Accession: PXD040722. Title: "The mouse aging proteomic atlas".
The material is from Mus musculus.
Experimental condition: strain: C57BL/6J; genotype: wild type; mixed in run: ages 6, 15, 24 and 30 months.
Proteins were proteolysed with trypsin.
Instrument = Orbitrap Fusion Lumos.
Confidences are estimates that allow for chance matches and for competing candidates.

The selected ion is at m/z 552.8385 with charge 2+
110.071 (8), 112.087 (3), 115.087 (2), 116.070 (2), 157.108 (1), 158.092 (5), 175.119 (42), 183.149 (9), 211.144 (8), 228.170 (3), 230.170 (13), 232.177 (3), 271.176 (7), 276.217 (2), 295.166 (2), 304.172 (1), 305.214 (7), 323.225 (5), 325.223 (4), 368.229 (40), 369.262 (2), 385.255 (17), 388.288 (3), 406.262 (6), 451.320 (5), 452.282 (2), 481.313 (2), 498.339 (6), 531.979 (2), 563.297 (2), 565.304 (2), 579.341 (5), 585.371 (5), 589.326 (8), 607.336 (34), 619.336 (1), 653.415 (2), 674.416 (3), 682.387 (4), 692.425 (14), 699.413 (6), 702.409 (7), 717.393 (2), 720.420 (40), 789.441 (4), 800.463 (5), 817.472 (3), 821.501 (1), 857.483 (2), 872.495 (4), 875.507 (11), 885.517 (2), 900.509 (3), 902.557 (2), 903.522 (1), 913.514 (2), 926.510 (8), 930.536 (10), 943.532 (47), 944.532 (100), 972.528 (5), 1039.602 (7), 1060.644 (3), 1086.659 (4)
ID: [+304.2071]-TNSLPLR (prob. 0.99)
Elemental formula: C42[13C]7H86N12[15N]2O14; Mass error: +0.1 ppm; Explained intensity: 49%; Backbone bonds with an ion: 6 of 6; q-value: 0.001
Fragment matches:
m/z 112.09: immonium R-NH3
m/z 157.11: y1-H2O
m/z 158.09: y1-NH3
m/z 175.12: y1
m/z 183.15: int. LP-CO
m/z 211.14: int. LP
m/z 271.18: y2-NH3
m/z 305.21: intact tag
m/z 368.23: y3-NH3
m/z 385.26: y3
m/z 406.26: b1
m/z 481.31: y4-NH3
m/z 498.34: y4
m/z 579.34: a3
m/z 585.37: y5
m/z 589.33: b3-H2O
m/z 607.34: b3
m/z 682.39: y6-NH3
m/z 692.43: a4
m/z 699.41: y6
m/z 702.41: b4-H2O
m/z 720.42: b4
m/z 817.47: b5